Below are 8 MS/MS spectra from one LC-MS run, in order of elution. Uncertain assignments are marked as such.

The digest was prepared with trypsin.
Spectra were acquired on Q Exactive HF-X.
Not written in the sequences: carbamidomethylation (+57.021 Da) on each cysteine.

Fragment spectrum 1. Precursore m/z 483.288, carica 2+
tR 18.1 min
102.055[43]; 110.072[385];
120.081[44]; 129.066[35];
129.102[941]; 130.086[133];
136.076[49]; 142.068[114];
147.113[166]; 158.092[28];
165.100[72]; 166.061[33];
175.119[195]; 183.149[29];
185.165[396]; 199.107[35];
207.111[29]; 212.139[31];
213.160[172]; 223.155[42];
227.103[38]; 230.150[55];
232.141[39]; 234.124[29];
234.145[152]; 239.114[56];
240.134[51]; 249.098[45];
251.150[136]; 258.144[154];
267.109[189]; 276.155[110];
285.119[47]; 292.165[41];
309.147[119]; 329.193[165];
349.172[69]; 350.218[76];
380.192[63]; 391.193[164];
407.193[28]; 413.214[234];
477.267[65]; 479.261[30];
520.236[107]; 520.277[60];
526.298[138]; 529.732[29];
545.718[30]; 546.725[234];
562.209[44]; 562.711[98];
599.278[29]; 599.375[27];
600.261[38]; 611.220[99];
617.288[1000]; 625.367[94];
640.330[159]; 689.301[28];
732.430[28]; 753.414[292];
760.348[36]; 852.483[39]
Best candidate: LVIYKDSK
Certainty: almost certain
Mods: none | Matched intensity: 36% | Bond coverage: 7 of 7 | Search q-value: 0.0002
Ion assignments: y1-H2O 129.10; a2 185.17; y6 753.41; b2 213.16; y1 147.11; y5 640.33; y2 234.15; y1-NH3 130.09; y3 349.17; y4 477.27; internal IYKD 520.28; immonium Y 136.08; y7 852.48; internal YKD 407.19; b6 732.43

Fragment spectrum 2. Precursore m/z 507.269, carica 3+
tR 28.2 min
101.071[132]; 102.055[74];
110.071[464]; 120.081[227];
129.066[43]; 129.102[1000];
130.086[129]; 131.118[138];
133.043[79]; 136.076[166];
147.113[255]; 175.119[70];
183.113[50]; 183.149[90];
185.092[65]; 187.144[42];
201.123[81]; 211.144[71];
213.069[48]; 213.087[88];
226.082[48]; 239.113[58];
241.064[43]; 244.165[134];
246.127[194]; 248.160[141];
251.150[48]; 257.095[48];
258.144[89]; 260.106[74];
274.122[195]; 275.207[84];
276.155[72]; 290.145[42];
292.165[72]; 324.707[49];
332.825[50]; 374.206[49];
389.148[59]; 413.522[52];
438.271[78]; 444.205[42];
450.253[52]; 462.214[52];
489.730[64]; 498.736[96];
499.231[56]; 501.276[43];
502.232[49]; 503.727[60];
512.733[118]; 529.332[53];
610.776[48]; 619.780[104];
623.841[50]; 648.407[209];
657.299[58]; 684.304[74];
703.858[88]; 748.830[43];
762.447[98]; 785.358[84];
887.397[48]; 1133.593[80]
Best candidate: ICLDQQNPLYKK
Certainty: almost certain
Mods: only the fixed ones | Matched intensity: 46% | Bond coverage: 9 of 11 | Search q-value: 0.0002
Ion assignments: y1-H2O 129.10; y1 147.11; y5 648.41; b2 274.12; a2 246.13; immonium Y 136.08; immonium Q 101.07; y1-NH3 130.09; y6 762.45; y11²⁺ 703.86; y2 275.21; y9 1133.59; immonium C(cam) 133.04; y3 438.27; internal CLD 389.15; y10²⁺ 623.84; y5²⁺ 324.71; b4 502.23; internal PLY 374.21; y8-NH3²⁺ 501.28

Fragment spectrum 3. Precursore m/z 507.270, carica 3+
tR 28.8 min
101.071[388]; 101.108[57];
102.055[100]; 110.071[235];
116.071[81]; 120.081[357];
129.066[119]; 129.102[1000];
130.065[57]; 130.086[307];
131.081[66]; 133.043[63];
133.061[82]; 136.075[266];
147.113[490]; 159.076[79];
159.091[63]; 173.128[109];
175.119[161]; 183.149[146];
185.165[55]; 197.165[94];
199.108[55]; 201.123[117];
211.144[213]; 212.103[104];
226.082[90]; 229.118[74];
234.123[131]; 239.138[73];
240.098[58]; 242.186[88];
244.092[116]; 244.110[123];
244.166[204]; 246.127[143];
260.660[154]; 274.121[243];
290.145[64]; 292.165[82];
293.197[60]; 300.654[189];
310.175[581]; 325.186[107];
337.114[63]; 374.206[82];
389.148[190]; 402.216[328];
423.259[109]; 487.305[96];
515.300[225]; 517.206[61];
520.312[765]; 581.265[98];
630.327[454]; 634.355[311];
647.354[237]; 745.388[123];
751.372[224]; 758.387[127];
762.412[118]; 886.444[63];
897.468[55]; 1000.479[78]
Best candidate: KICLDQQNPLYK
Certainty: almost certain
Mods: only the fixed ones | Matched intensity: 70% | Bond coverage: 10 of 11 | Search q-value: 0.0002
Ion assignments: y1-H2O 129.10; y4 520.31; y2 310.18; y1 147.11; b5 630.33; immonium Q 101.07; b3 402.22; y5 634.36; y1-NH3 130.09; immonium Y 136.08; internal IC 274.12; b4 515.30; internal PL 211.14; internal CLD 389.15; y4²⁺ 260.66; internal PL-CO 183.15; internal IC-CO 246.13; b6 758.39; y6-NH3 745.39; y6 762.41; internal LD-CO 201.12; internal DQ 244.09; y3 423.26; internal NPL 325.19; internal NP 212.10; a4 487.31; b2 242.19; internal PLY 374.21; y2-H2O 292.17; b8 1000.48; internal LD 229.12; immonium C(cam) 133.04; b7 886.44; internal CLDQ 517.21; a1 101.11

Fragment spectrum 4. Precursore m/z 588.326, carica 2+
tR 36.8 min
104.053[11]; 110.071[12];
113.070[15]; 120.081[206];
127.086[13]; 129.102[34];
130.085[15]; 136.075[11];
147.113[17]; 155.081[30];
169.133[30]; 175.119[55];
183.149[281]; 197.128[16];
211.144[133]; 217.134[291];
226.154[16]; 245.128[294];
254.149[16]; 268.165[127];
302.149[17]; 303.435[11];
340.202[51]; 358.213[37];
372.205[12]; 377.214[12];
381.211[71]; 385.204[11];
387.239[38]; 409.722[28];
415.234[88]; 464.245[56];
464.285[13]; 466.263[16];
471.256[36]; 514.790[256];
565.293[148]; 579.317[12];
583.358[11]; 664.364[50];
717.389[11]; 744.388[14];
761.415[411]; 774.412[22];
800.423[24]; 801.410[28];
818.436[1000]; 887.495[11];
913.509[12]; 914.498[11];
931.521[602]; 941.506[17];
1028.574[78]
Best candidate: FPLGPVTSTTR
Certainty: almost certain
Mods: none | Matched intensity: 94% | Bond coverage: 9 of 10 | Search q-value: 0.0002
Ion assignments: y8 818.44; y9 931.52; y7 761.42; b2 245.13; a2 217.13; internal PL-CO 183.15; y10²⁺ 514.79; immonium F 120.08; y5 565.29; internal PL 211.14; internal PLG 268.17; b4 415.23; y10 1028.57; y7²⁺ 381.21; y4 464.25; y1 175.12; b3-H2O 340.20; y6 664.36; a4 387.24; b3 358.21; internal PV-CO 169.13; internal GP 155.08; y8²⁺ 409.72; y8-NH3 801.41; y8-H2O 800.42; y9²⁺ 466.26; internal GPV 254.15; internal PV 197.13; y7-NH3 744.39; internal GP-CO 127.09; internal PLGPV 464.29; prec-H2O²⁺ 579.32; y3 377.21; y7-H2O²⁺ 372.21; y9-H2O 913.51; y9-NH3 914.50

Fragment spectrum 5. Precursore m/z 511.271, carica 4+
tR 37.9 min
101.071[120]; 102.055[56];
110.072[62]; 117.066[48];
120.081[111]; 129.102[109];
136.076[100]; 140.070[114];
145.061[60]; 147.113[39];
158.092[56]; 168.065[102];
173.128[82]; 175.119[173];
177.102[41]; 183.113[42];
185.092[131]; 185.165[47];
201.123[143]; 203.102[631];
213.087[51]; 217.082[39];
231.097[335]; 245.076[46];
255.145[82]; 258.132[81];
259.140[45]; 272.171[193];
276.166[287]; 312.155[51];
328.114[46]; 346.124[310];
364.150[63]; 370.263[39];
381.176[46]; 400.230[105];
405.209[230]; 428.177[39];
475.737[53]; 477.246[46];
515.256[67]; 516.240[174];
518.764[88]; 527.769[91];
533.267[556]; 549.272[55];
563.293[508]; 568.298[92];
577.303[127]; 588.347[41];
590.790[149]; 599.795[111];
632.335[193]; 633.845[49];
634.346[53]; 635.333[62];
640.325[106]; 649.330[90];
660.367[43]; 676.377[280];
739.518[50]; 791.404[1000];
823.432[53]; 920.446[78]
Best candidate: GSPSQDKHLFTVLVQETR
Certainty: almost certain
Mods: none | Matched intensity: 34% | Bond coverage: 10 of 17 | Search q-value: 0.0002
Ion assignments: y4 533.27; y2 276.17; y3 405.21; y5 632.34; y4-NH3 516.24; y1 175.12; b11-H2O²⁺ 590.79; immonium Q 101.07; immonium F 120.08; b11²⁺ 599.80; b12-H2O²⁺ 640.33; b12²⁺ 649.33; y4-H2O²⁺ 258.13; y4-H2O 515.26; immonium H 110.07; b2 145.06; immonium E 102.06; y1-NH3 158.09; b10²⁺ 549.27; b9²⁺ 475.74; a2 117.07; y2-NH3 259.14; internal PSQD 428.18

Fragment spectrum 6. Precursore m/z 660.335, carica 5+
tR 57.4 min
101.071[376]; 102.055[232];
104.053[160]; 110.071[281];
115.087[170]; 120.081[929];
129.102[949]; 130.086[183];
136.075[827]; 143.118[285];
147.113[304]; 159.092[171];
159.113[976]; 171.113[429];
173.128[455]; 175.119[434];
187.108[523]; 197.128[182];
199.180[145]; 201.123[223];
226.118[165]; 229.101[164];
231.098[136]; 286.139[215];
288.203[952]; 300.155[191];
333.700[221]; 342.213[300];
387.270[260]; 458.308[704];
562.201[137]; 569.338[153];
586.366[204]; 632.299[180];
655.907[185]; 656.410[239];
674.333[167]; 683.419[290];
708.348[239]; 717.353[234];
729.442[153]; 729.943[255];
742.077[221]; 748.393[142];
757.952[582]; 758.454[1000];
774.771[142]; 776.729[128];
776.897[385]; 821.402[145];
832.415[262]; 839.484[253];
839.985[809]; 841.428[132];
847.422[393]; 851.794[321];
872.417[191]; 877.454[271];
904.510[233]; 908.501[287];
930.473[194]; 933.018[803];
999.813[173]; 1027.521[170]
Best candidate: QLQESLSHNPELGLAQGSFAFIHKDFDIR
Certainty: highly likely
Mods: none | Matched intensity: 25% | Bond coverage: 7 of 28 | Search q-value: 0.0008
Ion assignments: y2 288.20; immonium F 120.08; y1 175.12; y13²⁺ 776.90; a1 101.07; a3 342.21; immonium H 110.07; y14-NH3²⁺ 832.42; b13-H2O²⁺ 708.35; b13²⁺ 717.35; immonium E 102.06; y7 930.47; internal ELG 300.16; b11²⁺ 632.30; y12²⁺ 748.39

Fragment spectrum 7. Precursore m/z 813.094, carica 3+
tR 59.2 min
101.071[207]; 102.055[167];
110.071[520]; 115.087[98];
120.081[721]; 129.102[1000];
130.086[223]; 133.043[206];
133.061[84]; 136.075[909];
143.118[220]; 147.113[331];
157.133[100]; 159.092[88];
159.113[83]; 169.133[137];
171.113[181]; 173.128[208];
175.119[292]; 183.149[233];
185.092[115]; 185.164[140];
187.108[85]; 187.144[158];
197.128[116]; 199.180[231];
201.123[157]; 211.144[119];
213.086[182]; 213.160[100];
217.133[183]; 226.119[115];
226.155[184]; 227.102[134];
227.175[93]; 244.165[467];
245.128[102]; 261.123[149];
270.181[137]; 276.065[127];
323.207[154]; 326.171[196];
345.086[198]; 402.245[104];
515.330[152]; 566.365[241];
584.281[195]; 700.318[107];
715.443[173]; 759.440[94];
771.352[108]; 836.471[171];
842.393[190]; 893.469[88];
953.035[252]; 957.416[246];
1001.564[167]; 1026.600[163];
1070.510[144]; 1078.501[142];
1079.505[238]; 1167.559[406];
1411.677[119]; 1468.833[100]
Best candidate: LLQEKFPGIPFPLDAAVECHR
Certainty: almost certain
Mods: only the fixed ones | Matched intensity: 33% | Bond coverage: 10 of 20 | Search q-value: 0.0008
Ion assignments: immonium F 120.08; immonium H 110.07; y10 1167.56; y1 175.12; y8 957.42; a2 199.18; immonium Q 101.07; immonium C(cam) 133.04; internal PLD 326.17; y10²⁺ 584.28; y7 842.39; immonium E 102.06; b9 1026.60; y9 1070.51; y12 1411.68; y6 771.35; y5 700.32; b6 759.44; b2 227.18

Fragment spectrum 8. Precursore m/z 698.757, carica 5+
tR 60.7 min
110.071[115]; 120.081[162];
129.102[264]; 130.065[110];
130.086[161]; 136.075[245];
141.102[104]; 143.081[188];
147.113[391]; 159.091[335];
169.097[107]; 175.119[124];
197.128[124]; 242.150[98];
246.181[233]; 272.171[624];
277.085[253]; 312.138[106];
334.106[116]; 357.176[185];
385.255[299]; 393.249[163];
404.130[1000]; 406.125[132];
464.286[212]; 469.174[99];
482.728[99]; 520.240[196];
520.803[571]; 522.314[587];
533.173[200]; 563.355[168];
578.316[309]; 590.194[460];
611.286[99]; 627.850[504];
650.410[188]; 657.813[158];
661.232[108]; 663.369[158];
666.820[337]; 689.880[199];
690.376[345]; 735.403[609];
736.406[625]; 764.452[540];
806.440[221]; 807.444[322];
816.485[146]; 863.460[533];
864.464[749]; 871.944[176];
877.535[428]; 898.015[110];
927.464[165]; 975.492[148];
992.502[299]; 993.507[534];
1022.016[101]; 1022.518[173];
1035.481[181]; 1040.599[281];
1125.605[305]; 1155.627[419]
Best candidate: APATEAGHSAAAWLLTAQGSGTHSPLYHFLLEGK
Certainty: about even
Ion assignments: y1 147.11; immonium W 159.09; y1-H2O 129.10; immonium Y 136.08; b12 1035.48; y16²⁺ 871.94; y19²⁺ M+1 1022.52; y17-NH3²⁺ 927.46; immonium F 120.08; y1-NH3 130.09; immonium H 110.07; b2 169.10; a2 141.10; y19²⁺ 1022.02; b13²⁺ 611.29; b11²⁺ 482.73